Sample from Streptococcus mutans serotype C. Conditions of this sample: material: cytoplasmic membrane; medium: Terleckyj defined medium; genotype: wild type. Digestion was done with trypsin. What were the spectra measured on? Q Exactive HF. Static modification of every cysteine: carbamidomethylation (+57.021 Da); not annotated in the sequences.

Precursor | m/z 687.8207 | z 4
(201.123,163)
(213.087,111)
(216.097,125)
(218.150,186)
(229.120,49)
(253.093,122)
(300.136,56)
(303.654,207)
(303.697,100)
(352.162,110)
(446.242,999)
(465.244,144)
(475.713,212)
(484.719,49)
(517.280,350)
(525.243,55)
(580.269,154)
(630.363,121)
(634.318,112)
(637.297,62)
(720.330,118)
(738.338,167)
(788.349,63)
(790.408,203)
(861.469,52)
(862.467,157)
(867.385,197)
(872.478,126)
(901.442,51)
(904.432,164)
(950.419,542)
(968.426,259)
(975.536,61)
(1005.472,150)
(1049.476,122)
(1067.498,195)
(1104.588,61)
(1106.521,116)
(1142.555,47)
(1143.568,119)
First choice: HDVLDGTETVISGASCTTNCLAPMAK, probability 0.99
Calculated monoisotopic mass: 2747.2565 Da
Mass error: -1.0 ppm
Cleavages seen: 17 of 25
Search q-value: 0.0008
Protein's organism: Streptococcus mutans
Specificity: one end was not made by the enzyme
Residues the ladder does not order: H1-D2, I11-S12, G13-C16, N19-C20, P23-M24, A25-K26
Explained peaks: y2 218.150 | y4 446.242 | y5 517.280 | y6 630.363 | y8 904.432 | y9 1005.472 | y10 1106.521 | b2 253.093 | b3 352.162 | b4 465.244 | b5 580.269 | b6 637.297 | b7 738.338 | b8 867.385 | b9 968.426 | b9++ 484.719 | b10 1067.498 | b12++ 634.318 | y2-NH3 201.123 | b7-H2O 720.330 | b9-H2O 950.419 | b9-H2O++ 475.713 | b10-H2O 1049.476 | b10-H2O++ 525.243 | int TN 216.097 | int LD 229.120 | int APM 300.136